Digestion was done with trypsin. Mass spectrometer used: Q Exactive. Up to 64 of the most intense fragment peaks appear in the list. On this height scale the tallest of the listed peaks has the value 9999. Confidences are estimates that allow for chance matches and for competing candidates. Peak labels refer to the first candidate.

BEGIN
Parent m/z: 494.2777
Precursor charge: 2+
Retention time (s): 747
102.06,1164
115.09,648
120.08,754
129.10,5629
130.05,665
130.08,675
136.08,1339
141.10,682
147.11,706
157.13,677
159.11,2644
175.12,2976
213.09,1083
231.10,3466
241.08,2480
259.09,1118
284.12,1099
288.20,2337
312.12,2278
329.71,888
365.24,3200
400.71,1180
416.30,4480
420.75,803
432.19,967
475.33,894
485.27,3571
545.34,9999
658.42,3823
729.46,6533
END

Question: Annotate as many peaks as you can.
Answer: y4 = 545.34, y6 = 729.46, y3 = 416.30, y5 = 658.42, precursor-H2O^2 = 485.27, a2 = 231.10, y6^2 = 365.24, y1 = 175.12, b2-H2O = 241.08, y2 = 288.20, b3-H2O = 312.12, a1 = 102.06, b2 = 259.09, y5^2 = 329.71, y7-H2O^2 = 420.75

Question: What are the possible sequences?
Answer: EEALEKLR
Reliability: almost certain

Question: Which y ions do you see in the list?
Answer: y1, y2, y3, y4, y5 and y6.